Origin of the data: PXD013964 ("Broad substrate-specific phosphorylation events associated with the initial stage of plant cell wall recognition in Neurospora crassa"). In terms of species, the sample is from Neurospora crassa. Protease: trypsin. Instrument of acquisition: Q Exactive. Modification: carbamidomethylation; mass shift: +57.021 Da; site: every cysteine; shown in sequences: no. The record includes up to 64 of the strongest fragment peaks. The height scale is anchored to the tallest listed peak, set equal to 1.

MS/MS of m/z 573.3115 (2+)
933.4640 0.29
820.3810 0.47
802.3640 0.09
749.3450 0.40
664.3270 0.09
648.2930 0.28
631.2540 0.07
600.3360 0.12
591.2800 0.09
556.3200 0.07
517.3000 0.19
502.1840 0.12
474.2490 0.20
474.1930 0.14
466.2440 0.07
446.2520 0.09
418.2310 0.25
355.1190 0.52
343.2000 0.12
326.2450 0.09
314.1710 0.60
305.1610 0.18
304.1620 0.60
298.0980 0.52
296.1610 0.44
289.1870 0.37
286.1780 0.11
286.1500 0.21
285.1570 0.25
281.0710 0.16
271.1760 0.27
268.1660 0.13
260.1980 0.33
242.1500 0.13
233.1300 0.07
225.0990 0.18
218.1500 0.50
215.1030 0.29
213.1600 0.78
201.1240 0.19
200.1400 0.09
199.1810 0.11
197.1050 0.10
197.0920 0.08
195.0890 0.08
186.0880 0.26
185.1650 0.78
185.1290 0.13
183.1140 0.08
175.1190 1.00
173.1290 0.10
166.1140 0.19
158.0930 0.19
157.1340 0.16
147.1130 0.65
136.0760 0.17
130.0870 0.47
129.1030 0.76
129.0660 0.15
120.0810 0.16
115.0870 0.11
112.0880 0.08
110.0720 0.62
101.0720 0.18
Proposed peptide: VLLATGATDER
Confidence in the match: 99%
Mods: none
Calculated monoisotopic mass: 1144.6088 Da
Mass error: -0.3 ppm
Share of listed intensity explained: 34%
Bond coverage: 7 of 10
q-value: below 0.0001
From protein: 60S ribosome biogenesis protein Mak11 (NCU07864, Q7SBU5)
Precursor neutral mass: 1144.608 Da
Labelled peaks:
y1+: 175.12
y2+: 304.16
y5+: 591.28
y6+: 648.29
y7+: 749.35
y8+: 820.38
y9+: 933.46
b2+: 213.16
b3+: 326.25
y1-NH3+: 158.09
y2-H2O+: 286.15
y8-H2O+: 802.36
a2+: 185.17
internal-LAT-H2O: 268.17
internal-LAT: 286.18
internal-LATG: 343.20
Imm-R-NH3: 112.09